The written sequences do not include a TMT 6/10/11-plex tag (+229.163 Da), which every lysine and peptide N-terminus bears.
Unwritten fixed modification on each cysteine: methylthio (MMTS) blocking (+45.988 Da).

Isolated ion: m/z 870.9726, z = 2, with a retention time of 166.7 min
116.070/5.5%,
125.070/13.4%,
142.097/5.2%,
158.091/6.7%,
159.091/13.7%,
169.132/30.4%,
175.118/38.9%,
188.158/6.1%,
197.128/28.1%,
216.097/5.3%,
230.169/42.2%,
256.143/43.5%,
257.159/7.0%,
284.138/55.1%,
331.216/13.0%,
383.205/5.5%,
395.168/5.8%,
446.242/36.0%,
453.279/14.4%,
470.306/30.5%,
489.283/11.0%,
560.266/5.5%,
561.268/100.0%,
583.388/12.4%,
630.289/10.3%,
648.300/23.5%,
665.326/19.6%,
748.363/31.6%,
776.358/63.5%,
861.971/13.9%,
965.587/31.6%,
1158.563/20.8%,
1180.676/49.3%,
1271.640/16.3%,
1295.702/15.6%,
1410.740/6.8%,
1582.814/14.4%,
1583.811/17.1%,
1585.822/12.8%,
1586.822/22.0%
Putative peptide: TDDSQPWVLPVVR [99%]
Chemical formula: C76[13C]4H126N19[15N]O23
Monoisotopic mass: 1739.9409 Da
Precursor error: -5.9 ppm
Bond coverage: 8 of 12
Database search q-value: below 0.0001
Taxon: Rattus norvegicus
Observed mass: 1739.931 Da
Order taken from the database: P6-V8, P10-V12
Assigned peaks:
116.070/5.5% <?>,
125.070/13.4% <?>,
142.097/5.2% <?>,
158.091/6.7% <y1-NH3>,
159.091/13.7% <W immonium>,
169.132/30.4% <internal-PV-CO>,
175.118/38.9% <y1>,
188.158/6.1% <?>,
197.128/28.1% <internal-PV>,
216.097/5.3% <internal-SQ>,
230.169/42.2% <intact tag>,
256.143/43.5% <internal-PW-CO>,
257.159/7.0% <y2-NH3>,
284.138/55.1% <internal-PW>,
331.216/13.0% <b1>,
383.205/5.5% <internal-PWV>,
395.168/5.8% <?>,
446.242/36.0% <b2>,
453.279/14.4% <y4-NH3>,
470.306/30.5% <y4>,
489.283/11.0% <?>,
560.266/5.5% <?>,
561.268/100.0% <b3>,
583.388/12.4% <y5>,
630.289/10.3% <b4-H2O>,
648.300/23.5% <b4>,
665.326/19.6% <?>,
748.363/31.6% <a5>,
776.358/63.5% <b5>,
861.971/13.9% <precursor-H2O²⁺>,
965.587/31.6% <y8>,
1158.563/20.8% <b8>,
1180.676/49.3% <y10>,
1271.640/16.3% <b9>,
1295.702/15.6% <y11>,
1410.740/6.8% <y12>,
1582.814/14.4% <?>,
1583.811/17.1% <?>,
1585.822/12.8% <?>,
1586.822/22.0% <?>

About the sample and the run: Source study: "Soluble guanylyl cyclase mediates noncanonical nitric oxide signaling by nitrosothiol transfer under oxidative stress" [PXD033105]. Species in the dataset: Mus musculus and Rattus norvegicus. Digestion was done with trypsin. Acquisition instrument: Q Exactive HF.